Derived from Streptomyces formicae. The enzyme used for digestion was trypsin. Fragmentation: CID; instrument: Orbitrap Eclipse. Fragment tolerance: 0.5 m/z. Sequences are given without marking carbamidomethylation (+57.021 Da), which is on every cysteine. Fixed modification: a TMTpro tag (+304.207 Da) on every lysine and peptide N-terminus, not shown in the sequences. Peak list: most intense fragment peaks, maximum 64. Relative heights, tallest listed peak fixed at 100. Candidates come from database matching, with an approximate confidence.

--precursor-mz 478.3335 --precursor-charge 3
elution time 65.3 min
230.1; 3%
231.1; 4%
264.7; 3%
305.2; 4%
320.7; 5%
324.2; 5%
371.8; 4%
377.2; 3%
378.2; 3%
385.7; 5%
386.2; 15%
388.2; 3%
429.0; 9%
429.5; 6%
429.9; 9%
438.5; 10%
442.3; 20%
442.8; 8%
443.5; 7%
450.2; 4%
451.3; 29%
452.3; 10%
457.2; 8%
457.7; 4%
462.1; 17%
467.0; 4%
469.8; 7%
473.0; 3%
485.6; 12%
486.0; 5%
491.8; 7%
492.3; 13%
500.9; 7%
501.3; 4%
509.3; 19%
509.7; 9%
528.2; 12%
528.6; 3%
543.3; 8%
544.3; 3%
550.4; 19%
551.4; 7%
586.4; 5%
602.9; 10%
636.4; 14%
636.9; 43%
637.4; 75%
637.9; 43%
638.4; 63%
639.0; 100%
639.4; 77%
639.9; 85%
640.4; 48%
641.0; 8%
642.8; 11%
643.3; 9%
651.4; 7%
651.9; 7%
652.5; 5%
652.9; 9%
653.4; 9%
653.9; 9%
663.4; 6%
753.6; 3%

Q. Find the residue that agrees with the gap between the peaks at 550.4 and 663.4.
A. Subtraction gives 113.0, which matches the residue mass of leucine or isoleucine (L/I) (113.1).

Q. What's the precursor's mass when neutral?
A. Evaluating 3 × (m/z − 1.00728) gives 1431.979 Da.

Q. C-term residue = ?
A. Lysine, symbol K.

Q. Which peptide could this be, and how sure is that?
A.
1. RVPLLVK (probable)

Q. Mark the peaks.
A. 639.4 b3-H2O, 451.3 y1, 442.3 b5^2, 550.4 y2, 386.2 b4^2, 452.3 y1 13C, 491.8 b6^2, 551.4 y2 13C, 663.4 y3

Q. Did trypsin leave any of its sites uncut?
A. Count: 1. Location: after R1.

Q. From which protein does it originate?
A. Dihydroorotate dehydrogenase (quinone) (pyrD, A0ABY3WW22), residues 216 to 222.